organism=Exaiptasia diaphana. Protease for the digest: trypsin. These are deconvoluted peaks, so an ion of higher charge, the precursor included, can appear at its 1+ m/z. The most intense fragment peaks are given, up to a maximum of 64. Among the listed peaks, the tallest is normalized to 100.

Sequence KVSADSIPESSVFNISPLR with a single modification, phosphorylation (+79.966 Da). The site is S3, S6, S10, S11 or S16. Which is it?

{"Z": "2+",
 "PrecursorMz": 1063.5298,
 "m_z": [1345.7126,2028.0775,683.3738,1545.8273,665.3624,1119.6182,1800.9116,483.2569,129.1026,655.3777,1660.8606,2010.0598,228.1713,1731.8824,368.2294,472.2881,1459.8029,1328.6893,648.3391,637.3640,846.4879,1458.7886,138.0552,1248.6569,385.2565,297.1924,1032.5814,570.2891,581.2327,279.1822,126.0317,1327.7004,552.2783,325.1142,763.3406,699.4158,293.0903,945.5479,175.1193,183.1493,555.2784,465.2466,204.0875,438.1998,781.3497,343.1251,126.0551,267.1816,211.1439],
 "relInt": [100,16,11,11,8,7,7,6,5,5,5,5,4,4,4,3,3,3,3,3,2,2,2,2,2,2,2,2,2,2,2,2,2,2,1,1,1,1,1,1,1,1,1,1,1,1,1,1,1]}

The ions y14 at 1545.8273, y15 at 1660.8606 and y16 at 1731.8824 fit S3 and not S6. S3 fits y10 at 1119.6182, y12 at 1345.7126 and y14 at 1545.8273; the alternative, S10, fails to. The ions y10 at 1119.6182, y12 at 1345.7126 and y14 at 1545.8273 fit S3 and not S11. Assigned site S3: KVS(+79.97)ADSIPESSVFNISPLR.

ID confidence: 99%
Peaks accounted for: 175.12 is y1, 385.26 is y3, 472.29 is y4, 699.42 is y6, 846.49 is y7, 945.55 is y8, 1032.58 is y9, 1119.62 is y10, 1248.66 is y11, 1345.71 is y12, 1458.79 is y13, 1545.83 is y14, 1660.86 is y15, 1731.88 is y16, 228.17 is b2, 581.23 is b5, 781.35 is b7, 1327.70 is y12-H2O, 1328.69 is y12-NH3, 1800.91 is y17-H3PO4, 211.14 is b2-NH3, 297.19 is b3-H3PO4, 368.23 is b4-H3PO4, 483.26 is b5-H3PO4, 570.29 is b6-H3PO4, 683.37 is b7-H3PO4, 763.34 is b7-H2O, 1459.80 is y13 M+1